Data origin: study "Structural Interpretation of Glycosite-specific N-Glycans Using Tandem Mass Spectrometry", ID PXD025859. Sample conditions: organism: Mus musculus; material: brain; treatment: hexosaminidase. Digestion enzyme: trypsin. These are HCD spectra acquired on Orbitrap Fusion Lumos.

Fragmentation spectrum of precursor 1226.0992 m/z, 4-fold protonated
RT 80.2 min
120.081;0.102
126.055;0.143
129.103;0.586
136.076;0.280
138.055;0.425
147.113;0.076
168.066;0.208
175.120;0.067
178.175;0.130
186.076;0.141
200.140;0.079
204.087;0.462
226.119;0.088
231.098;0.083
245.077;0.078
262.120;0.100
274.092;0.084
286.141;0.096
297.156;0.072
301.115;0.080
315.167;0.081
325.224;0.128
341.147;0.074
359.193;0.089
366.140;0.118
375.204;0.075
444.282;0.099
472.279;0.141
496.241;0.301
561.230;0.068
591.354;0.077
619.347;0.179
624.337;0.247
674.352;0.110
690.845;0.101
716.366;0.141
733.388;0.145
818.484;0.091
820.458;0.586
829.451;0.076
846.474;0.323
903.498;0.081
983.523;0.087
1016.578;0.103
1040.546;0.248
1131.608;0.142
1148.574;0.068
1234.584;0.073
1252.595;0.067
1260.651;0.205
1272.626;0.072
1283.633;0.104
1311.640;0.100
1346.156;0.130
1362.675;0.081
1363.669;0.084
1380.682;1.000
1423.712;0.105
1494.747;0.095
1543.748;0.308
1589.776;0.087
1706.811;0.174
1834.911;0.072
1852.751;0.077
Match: unassigned